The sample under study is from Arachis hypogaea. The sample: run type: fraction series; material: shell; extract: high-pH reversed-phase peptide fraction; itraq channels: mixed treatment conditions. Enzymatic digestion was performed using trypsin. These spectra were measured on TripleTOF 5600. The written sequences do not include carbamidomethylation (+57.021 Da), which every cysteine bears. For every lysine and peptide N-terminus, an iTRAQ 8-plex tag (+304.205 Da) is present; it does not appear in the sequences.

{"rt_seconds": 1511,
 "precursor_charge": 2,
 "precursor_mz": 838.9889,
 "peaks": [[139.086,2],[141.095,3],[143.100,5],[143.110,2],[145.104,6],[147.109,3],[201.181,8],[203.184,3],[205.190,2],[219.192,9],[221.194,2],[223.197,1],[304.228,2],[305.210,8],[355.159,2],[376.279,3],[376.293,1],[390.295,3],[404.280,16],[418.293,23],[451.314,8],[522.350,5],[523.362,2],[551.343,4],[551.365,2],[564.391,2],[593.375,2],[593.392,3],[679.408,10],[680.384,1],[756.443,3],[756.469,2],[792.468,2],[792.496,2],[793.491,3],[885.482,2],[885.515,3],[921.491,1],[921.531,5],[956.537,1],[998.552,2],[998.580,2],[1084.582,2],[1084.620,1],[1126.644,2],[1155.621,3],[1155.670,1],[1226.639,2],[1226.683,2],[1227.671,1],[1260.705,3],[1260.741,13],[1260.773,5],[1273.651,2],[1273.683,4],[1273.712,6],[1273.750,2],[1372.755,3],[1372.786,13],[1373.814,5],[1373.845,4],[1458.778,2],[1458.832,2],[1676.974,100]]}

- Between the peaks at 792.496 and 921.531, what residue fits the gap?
  The distance between the peaks is 129.035, which fits the residue mass of glutamate (E), 129.043.

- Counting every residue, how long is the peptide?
  9 amino acid residues.

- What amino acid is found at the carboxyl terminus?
  K = lysine.

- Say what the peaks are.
    451.314 y1
  522.350 y2
  593.392 y3
  756.443 y4
  885.482 y5
  998.580 y6
  1126.644 y7
  1273.712 y8
  404.280 b1
  551.343 b2
  679.408 b3
  792.496 b4
  921.531 b5
  1084.582 b6
  1155.621 b7
  1226.683 b8
  376.293 a1
  523.362 a2
  1676.974 parent
  305.210 tag ion

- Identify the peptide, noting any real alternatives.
  VFQIEYAAK (prob. 0.99)

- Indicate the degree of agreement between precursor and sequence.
  The mass error is -7.5 ppm, as the calculated m/z is 838.9952.